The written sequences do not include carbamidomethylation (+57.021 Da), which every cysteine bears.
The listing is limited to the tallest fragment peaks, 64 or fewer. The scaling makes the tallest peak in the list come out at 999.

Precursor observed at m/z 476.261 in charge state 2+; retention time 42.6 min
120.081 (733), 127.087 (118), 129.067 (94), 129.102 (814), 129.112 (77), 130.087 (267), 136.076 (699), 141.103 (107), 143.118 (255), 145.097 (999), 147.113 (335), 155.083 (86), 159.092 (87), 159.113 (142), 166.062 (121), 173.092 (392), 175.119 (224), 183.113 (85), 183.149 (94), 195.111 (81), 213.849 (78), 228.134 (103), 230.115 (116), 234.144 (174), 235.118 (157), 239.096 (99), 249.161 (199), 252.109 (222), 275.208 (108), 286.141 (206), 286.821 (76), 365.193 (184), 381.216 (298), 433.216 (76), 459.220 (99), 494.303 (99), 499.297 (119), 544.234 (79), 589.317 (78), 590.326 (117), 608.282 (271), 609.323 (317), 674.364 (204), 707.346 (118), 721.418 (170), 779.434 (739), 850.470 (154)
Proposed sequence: TAGIDIFSK [99%]
Modified residues: none
Protein match: Chloride intracellular channel protein 5 (CLIC5, Q9NZA1)
Location: 272-280
Precursor neutral mass: 950.507 Da
Specificity: one end was not made by the enzyme
Fragment matches:
120.081 733 F immonium
127.087 118 ?
129.067 94 int. AG
129.102 814 y1-H2O
129.112 77 ?
130.087 267 y1-NH3
136.076 699 ?
141.103 107 ?
143.118 255 ?
145.097 999 a2
147.113 335 y1
155.083 86 b2-H2O
159.092 87 ?
159.113 142 ?
166.062 121 ?
173.092 392 b2
175.119 224 ?
183.113 85 ?
183.149 94 ?
195.111 81 ?
213.849 78 ?
228.134 103 ?
230.115 116 b3
234.144 174 y2
235.118 157 ?
239.096 99 ?
249.161 199 ?
252.109 222 ?
275.208 108 ?
286.141 206 int. GID
286.821 76 ?
365.193 184 ?
381.216 298 y3
433.216 76 ?
459.220 99 ?
494.303 99 y4
499.297 119 ?
544.234 79 ?
589.317 78 ?
590.326 117 ?
608.282 271 ?
609.323 317 y5
674.364 204 ?
707.346 118 ?
721.418 170 ?
779.434 739 y7
850.470 154 y8

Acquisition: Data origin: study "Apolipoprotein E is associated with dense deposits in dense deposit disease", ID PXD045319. The sample is from Homo sapiens. The sample: material: laser-microdissected glomeruli (FFPE kidney biopsy). Digestion protease: trypsin.